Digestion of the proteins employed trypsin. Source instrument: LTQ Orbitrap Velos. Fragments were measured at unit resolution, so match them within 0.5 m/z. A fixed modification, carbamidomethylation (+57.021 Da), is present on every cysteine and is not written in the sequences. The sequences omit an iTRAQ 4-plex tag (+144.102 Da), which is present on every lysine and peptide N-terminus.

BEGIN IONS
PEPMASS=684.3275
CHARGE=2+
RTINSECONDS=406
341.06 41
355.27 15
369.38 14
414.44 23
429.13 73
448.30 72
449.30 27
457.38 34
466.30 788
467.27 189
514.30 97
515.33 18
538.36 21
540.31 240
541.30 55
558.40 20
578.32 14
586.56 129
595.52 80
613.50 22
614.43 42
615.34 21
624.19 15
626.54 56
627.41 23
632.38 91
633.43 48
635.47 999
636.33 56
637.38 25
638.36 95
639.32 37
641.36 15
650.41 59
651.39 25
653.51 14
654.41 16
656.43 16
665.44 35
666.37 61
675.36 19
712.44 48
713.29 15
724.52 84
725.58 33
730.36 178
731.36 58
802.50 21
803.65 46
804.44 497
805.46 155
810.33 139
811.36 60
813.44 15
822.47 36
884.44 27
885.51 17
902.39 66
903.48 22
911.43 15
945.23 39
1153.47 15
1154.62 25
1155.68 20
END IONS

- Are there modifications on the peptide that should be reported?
  Yes, modified as follows: phosphorylation on T3 and phosphorylation on S5.

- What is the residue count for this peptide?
  9 residues long.

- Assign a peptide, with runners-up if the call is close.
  {"RRT(ph)PS(ph)PPPR": "98%"}

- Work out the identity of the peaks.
  466.30 y4, 730.36 y6, 457.38 b2, 638.36 b3, 902.39 b5, 448.30 y4-H2O, 632.38 y6-H3PO4, 712.44 y6-H2O, 813.44 y7-H3PO4, 540.31 b3-H3PO4, 637.38 b4-H3PO4, 804.44 b5-H3PO4, 884.44 b5-H2O, 635.47 precursor-H3PO4++, 467.27 y4 isotope, 541.30 b3-H3PO4 isotope, 639.32 b3 isotope, 731.36 y6 isotope, 805.46 b5-H3PO4 isotope, 885.51 b5-H2O isotope, 903.48 b5 isotope

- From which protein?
  Serine/arginine repetitive matrix protein 1 (SRRM1, Q8IYB3), residues 579 to 587.